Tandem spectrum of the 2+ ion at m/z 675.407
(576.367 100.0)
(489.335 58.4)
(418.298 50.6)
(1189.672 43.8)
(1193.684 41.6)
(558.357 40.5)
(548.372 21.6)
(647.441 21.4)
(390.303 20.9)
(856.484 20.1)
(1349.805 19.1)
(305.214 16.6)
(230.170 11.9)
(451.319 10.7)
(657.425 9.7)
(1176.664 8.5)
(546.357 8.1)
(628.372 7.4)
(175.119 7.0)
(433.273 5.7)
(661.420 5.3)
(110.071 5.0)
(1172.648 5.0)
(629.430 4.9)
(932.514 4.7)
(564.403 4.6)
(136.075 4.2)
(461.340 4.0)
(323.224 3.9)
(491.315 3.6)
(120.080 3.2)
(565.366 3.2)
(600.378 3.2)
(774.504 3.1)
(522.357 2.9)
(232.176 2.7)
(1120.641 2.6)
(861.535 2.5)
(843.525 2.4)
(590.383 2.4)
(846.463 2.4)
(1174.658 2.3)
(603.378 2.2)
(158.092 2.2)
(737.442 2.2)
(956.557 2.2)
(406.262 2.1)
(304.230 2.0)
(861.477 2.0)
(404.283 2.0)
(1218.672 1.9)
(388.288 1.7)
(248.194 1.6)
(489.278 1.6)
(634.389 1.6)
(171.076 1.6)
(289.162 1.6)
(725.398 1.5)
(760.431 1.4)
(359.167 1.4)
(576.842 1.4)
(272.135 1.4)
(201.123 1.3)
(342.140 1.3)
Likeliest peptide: VEK(tmtpro)VTISNR (confidence 0.70)
Observed mass: 1348.799 Da
Ions assigned: 175.119 = y1, 289.162 = y2, 489.278 = y4, 661.420 = b3, 861.535 = b5, 158.092 = y1-NH3, 272.135 = y2-NH3, 359.167 = y3-NH3, 843.525 = b5-H2O, 201.123 = a2, 1349.805 = p, 305.214 = tag ion

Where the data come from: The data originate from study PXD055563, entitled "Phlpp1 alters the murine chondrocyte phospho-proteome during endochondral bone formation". Organism: Mus musculus. Sample details: material: chondrocytes; extract: total protein (unenriched); fraction: 06. Proteins were proteolysed with trypsin. MS instrument: Orbitrap Fusion Lumos.